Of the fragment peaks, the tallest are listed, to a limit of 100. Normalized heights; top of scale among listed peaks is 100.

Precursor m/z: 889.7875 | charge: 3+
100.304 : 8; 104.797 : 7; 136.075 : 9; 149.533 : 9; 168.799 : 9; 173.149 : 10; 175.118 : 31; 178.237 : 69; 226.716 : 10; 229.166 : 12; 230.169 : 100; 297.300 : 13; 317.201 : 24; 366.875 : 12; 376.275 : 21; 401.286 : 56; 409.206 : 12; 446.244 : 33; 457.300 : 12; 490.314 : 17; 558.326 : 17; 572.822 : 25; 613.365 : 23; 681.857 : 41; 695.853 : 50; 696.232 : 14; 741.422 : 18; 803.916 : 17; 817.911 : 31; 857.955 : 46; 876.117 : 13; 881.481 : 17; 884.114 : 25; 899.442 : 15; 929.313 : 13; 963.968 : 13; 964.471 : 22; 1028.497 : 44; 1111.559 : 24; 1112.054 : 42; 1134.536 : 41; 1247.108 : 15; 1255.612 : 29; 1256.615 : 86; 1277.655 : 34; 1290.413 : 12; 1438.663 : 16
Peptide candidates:
  [TMT6plex]-SEPNK[TMT6plex]ESC[Carbamidomethyl]PFYEQPDLLR	99%
Matched intensity: 46%
Bond coverage: 9 of 17
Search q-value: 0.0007
Protein match: Cystatin domain-containing protein (CST3, A0ABI7VW94)
Position in protein: 95-112
Neutral mass: 2666.341 Da
Residues the ladder does not order: P3-C8, P9-F10, P14-D15
Labelled peaks: 136.075 Imm-Y | 175.118 y1 | 230.169 whole tag | 317.201 b1 | 401.286 y3 | 446.244 b2 | 613.365 y5 | 695.853 b8 2+ | 741.422 y6 | 817.911 b10 2+ | 884.114 precursor-NH3 3+ | 899.442 b11 2+ | 963.968 b12 2+ | 964.471 b12 2+ isotope | 1111.559 y16 2+ | 1112.054 y16 2+ isotope | 1247.108 b17 2+ | 1277.655 y10

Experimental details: Source species: Felis catus. Recorded for this sample: material: kidney cortex. Protease: trypsin. Note that the instrument was Orbitrap Fusion Lumos.